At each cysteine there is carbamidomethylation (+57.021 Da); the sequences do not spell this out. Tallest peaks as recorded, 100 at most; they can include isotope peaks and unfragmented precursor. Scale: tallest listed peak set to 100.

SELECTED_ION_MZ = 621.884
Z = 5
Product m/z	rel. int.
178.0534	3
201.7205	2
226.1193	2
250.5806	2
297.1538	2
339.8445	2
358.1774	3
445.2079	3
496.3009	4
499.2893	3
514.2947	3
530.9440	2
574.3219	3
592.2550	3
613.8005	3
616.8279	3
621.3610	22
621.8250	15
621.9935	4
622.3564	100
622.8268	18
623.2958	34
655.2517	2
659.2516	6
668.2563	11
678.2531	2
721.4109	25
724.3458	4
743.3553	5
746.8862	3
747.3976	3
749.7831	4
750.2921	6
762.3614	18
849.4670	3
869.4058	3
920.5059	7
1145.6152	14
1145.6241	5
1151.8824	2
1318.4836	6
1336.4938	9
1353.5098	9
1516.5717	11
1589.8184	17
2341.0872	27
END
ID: EDSSGMHHENQTYPPYSPQAQPQAIHR (90%)
Calculated mass: 3104.3795 Da
Share of listed intensity explained: 30%
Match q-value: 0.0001
Ion assignments:
226.1193 internal-PQ
297.1538 internal-PQA
358.1774 internal-YPP
445.2079 internal-PPYS
496.3009 y4
616.8279 y11++
668.2563 b12-H2O++
721.4109 y6
746.8862 y13++
749.7831 b13-H2O++
849.4670 y7
920.5059 y8
1145.6152 y10
1336.4938 b12-NH3
1353.5098 b12
1516.5717 b13
1589.8184 y14

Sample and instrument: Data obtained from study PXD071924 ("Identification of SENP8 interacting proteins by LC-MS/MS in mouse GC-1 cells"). The sample originates from Mus musculus. The sample: strain: GC-1 spermatogonial cell line; material: cell lysate; genotype: Flag-SENP8 overexpression; extract: anti-Flag immunoprecipitation, in-gel digest. Proteins were subjected to digestion with trypsin. MS instrument: Orbitrap Fusion Lumos. The peak lists were processed by MaxQuant, which moves fragments of known charge to their 1+ m/z.